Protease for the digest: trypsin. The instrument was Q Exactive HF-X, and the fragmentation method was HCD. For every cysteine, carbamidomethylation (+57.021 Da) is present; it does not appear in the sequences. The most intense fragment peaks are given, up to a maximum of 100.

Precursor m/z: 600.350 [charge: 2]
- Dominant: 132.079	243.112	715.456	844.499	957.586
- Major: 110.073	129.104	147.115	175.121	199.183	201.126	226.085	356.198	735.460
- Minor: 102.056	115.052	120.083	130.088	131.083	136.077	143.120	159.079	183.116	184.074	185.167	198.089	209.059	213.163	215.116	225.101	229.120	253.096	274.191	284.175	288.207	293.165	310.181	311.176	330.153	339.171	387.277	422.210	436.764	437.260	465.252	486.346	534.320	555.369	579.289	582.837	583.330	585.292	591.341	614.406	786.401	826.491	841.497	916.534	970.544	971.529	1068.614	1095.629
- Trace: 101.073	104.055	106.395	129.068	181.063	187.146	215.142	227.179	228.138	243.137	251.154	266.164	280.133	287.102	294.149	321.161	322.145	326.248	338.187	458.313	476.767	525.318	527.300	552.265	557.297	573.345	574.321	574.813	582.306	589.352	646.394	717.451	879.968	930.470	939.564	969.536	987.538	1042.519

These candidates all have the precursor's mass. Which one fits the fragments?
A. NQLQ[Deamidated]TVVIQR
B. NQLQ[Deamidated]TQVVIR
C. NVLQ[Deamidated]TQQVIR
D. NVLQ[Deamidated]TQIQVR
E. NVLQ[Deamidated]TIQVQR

Answer: B
b and y ions matched to peaks: 7 for A, 10 for B, 4 for C, 3 for D and 2 for E.

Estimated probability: 99%
Peak labels:
957.586 → y8
243.112 → b2
844.499 → y7
715.456 → y6
226.085 → b2-NH3
175.121 → y1
356.198 → b3
387.277 → y3
486.346 → y4
614.406 → y5
826.491 → y7-H2O
288.207 → y2
225.101 → b2-H2O
534.320 → y9-H2O 2+
213.163 → internal VI
185.167 → internal VI-CO
339.171 → b3-NH3
591.341 → prec-H2O 2+
215.116 → a2
1068.614 → y9-NH3
101.073 → imm(Q)
228.138 → internal QV
243.137 → internal LQ[Deamidated]
215.142 → internal LQ[Deamidated]-CO
338.187 → b3-H2O